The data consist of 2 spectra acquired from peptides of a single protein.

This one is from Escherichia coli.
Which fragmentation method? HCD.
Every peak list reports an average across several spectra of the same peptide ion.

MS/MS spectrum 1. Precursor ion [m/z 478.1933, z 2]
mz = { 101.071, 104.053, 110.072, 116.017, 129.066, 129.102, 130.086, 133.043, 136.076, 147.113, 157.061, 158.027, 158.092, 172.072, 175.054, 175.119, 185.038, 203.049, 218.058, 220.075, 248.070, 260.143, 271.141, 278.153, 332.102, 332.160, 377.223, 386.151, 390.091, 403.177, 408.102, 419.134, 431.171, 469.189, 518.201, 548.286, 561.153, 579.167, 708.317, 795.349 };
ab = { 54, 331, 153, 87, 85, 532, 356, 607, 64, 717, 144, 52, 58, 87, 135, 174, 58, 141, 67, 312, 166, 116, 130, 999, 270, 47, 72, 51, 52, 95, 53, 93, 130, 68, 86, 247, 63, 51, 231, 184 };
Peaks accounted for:
- y1 +K, 147.11
- y2 +M, 278.15
- y3 +V, 377.22
- y5 +GN, 548.29
- y6 +C(+57.02), 708.32
- y7 +S, 795.35
- b2 +C(+57.02)S, 248.07
- b3 +C(+57.02), 408.10
- b5 +GN, 579.17
- y1-H2O, 129.10
- y1-NH3, 130.09
- y2-H2O, 260.14
- b3-H2O, 390.09
- b5-H2O, 561.15
- a1, 133.04
- a2, 220.08
- precursor-H2O 2+, 469.19
- GN internal, 172.07
- C(+57.02)G internal, 218.06
- GNV internal, 271.14
- C(+57.02)GN internal, 332.10
- SC(+57.02)GN internal, 419.13
- C(+57.02)GNV internal, 431.17
- immonium M, 104.05
Top hit: C(+57.02)SC(+57.02)GNVMK (prob. 99%)

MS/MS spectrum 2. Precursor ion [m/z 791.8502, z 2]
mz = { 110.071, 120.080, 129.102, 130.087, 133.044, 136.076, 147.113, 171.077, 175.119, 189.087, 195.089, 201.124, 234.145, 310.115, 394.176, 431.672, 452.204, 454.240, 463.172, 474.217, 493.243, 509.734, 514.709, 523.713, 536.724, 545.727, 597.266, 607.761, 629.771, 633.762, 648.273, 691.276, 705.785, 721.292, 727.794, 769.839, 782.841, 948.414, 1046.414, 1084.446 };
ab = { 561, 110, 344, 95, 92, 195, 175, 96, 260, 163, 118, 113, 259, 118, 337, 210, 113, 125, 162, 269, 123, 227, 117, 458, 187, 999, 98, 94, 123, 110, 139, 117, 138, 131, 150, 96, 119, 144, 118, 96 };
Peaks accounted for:
- y1 +K, 147.11
- y2 +S, 234.15
- y3 +C(+57.02), 394.18
- y4 +V, 493.24
- y11 2+, 648.27
- b2 +ST, 189.09
- b6, 597.27
- b10 2+, 545.73
- y1-H2O, 129.10
- y1-NH3, 130.09
- y9-NH3, 1084.45
- b2-H2O, 171.08
- b10-H2O 2+, 536.72
- precursor-H2O 2+, 782.84
- GH internal, 195.09
- TV internal, 201.12
- GHD internal, 310.12
- immonium H, 110.07
- immonium C(cam), 133.04
Top hit: STVGHDLNLDVC(+57.02)SK + a potassium ion in place of a proton (+37.956 Da) (site open) (prob. 99%)

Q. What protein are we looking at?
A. Large ribosomal subunit protein bL31 (rpmE, P0A7M9).

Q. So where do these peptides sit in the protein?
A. CSCGNVMK (16-23), STVGHDLNLDVCSK (26-39).

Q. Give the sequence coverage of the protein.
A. The protein has 70 residues and they cover 22 of them (31%).